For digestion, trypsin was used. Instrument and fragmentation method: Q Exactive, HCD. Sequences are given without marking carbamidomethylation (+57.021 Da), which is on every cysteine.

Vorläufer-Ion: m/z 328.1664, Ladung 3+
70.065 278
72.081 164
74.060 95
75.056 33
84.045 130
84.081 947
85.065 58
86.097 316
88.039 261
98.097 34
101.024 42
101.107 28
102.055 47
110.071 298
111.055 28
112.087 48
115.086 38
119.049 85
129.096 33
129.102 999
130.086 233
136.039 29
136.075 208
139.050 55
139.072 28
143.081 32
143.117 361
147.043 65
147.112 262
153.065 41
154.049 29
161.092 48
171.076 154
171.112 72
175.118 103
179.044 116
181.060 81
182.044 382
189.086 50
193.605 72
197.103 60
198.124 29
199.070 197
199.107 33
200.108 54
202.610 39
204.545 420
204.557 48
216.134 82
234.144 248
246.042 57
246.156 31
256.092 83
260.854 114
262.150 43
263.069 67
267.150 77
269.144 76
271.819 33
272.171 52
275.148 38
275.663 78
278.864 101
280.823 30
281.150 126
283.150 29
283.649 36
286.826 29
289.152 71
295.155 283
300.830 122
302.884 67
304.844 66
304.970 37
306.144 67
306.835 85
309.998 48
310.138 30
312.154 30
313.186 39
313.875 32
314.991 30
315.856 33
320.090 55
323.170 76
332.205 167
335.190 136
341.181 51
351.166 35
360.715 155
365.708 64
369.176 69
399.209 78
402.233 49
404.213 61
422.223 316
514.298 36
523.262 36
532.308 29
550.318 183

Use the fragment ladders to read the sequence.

The 3+ precursor at m/z 328.1664 corresponds to a neutral mass of 981.477 Da.

y-ion ladder, read starting at the C-terminus, from H2O plus a proton (19.018):
y1 147.112: +128.094 = K
y2 234.144: +87.032 = S
y3 335.190: +101.046 = T
y4 422.223: +87.033 = S
y5 550.318: +128.095 = K
Last y -> MH+ (whole peptide): 432.17 = an unread stretch

b ions in order from the N-terminus, measured from a proton (1.007):
b2 263.069: +262.062 = a gap that may be D + M(+15.99), or M + M (this step gives no order)
b3 320.090: +57.021 = G

Between the cleavages of b 320.090 and y 550.318, by the precursor mass: 113.08 = L/I

These steps get as far as [262.062]GLKSTSK, leaving the gaps open. I and L are not distinguished.

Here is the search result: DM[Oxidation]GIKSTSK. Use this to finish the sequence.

- DM[Oxidation]: calculated 262.062, observed 262.062
The peptide's calculated mass is 981.480 Da.

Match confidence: 0.99
Interpreted peaks: 147.11 (y1) | 74.06 (y1^2) | 234.14 (y2) | 335.19 (y3) | 422.22 (y4) | 550.32 (y5) | 275.66 (y5^2) | 332.21 (y6^2) | 360.72 (y7^2) | 263.07 (b2) | 320.09 (b3) | 129.10 (y1-H2O) | 130.09 (y1-NH3) | 216.13 (y2-H2O) | 404.21 (y4-H2O) | 202.61 (y4-H2O^2) | 532.31 (y5-H2O) | 267.15 (y5-NH3^2) | 199.07 (b2-CH4SO) | 256.09 (b3-CH4SO) | 369.18 (b4-CH4SO) | 88.04 (a1) | 306.84 (precursor-CH4SO^3) | 84.08 (Imm-K-NH3) | 86.10 (Imm-L/I) | 101.11 (Imm-K)